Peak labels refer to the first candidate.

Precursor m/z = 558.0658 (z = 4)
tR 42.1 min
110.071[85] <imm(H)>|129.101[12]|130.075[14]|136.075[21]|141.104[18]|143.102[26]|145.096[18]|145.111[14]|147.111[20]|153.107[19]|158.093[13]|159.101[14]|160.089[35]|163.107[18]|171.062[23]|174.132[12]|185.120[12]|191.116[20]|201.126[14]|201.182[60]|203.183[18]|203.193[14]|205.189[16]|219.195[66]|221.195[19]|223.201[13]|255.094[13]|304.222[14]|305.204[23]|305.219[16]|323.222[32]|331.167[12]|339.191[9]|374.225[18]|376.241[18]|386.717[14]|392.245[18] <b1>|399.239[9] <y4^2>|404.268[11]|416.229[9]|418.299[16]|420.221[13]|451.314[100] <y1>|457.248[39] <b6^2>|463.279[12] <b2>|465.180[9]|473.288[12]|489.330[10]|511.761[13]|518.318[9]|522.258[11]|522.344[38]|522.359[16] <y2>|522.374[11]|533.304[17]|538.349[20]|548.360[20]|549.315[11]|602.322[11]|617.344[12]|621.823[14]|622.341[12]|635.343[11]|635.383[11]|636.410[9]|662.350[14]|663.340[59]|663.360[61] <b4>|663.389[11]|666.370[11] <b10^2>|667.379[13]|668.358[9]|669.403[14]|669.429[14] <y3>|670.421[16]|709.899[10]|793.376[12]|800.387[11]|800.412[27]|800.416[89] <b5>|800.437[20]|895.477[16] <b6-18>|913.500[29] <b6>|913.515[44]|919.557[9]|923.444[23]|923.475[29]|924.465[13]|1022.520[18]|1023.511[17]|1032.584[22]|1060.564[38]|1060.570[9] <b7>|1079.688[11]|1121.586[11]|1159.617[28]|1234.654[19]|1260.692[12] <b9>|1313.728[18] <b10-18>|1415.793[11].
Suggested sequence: [iTRAQ8plex]-SAAEHLFVTATQFAK[iTRAQ8plex]
ID confidence: 0.99
Lower-ranked matches: nothing close
Mods: an iTRAQ 8-plex tag on the N-terminus and an iTRAQ 8-plex tag on K15 | Formula: C88[13C]14H161N25[15N]2O28 | Matched intensity: 26% | Backbone bonds with an ion: 12 of 14 | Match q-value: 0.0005 | Species: Mus musculus

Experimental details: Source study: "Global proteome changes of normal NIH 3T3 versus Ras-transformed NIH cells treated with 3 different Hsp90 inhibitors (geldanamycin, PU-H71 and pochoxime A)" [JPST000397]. The sample material stems from Mus musculus. The proteins were cleaved with trypsin. The spectra were recorded on TripleTOF 5600.